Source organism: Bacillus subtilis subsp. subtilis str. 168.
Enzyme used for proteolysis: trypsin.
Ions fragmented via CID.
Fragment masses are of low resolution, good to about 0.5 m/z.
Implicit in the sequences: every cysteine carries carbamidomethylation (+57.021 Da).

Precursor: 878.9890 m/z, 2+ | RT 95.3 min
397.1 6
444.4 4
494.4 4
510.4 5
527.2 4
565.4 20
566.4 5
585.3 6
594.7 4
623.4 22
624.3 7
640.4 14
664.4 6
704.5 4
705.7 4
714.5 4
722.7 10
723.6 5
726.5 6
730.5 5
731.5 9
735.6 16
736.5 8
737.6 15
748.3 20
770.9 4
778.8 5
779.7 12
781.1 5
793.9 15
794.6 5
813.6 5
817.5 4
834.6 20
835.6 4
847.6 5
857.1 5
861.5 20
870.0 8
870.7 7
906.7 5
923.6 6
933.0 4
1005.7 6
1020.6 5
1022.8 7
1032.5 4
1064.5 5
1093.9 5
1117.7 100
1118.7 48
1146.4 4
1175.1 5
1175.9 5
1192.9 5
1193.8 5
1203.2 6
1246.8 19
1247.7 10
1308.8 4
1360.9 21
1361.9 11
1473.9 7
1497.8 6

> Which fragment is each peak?
1117.7 = y11; 1118.7 = y11 iso1; 623.4 = b6-NH3; 1360.9 = y13; 834.6 = y8; 565.4 = y5; 1246.8 = y12; 735.6 = y7; 793.9 = y15²⁺; 737.6 = b7; 640.4 = b6; 1361.9 = y13 iso1; 1247.7 = y12 iso1; 736.5 = y7 iso1; 624.3 = b6-NH3 iso1; 1022.8 = b10; 1473.9 = y14; 923.6 = b9; 664.4 = y6; 1005.7 = b10-NH3; 1093.9 = b11; 566.4 = y5 iso1; 1192.9 = b12; 1175.9 = b12-NH3; 906.7 = b9-NH3; 1020.6 = y10; 494.4 = b5-NH3; 817.5 = y8-NH3; 835.6 = y8 iso1

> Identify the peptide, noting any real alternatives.
GIILNEPSVVAVDTTTK
Reliability: secure, 99%
Other candidates: n/a

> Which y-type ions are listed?
y5, y6, y7, y8, y10, y11, y12, y13, y14 and y15.